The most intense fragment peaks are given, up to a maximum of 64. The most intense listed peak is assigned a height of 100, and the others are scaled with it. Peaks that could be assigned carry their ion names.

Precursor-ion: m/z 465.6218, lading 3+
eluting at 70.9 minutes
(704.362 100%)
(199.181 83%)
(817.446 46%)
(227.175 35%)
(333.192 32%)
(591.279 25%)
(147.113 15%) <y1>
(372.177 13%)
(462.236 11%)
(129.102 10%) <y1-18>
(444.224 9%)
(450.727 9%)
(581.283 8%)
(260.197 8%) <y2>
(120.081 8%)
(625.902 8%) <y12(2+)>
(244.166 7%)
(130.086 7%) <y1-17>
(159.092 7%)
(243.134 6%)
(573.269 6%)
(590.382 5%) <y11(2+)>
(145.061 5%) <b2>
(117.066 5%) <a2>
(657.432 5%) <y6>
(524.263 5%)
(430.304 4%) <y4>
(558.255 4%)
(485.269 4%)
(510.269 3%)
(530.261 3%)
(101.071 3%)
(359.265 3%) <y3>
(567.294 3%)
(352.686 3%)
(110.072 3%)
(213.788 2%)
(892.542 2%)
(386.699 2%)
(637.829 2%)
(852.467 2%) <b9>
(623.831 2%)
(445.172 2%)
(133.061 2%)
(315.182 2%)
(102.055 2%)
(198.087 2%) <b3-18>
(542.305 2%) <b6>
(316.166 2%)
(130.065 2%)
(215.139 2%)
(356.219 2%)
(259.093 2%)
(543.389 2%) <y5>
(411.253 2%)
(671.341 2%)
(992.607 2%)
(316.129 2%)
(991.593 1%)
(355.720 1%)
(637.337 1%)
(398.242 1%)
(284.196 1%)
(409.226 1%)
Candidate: GSALRGPVNLAVLK, probability 90%
Mods: none
Formula: C62H111N19O17
Precursor error: +2.2 ppm
Matched intensity: 15%
Bond coverage: 9 of 13
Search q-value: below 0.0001
Species: Mus musculus
Measured neutral mass: 1393.844 Da

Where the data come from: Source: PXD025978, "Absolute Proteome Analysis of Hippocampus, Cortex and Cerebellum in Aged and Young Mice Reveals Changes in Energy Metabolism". In terms of species, the sample is from Mus musculus. Experimental condition: strain: C57BL/10J; extract: SDS lysate, MED FASP LysC and trypsin digest. Protease: trypsin. Fragment spectra were generated by HCD and measured on Q Exactive HF.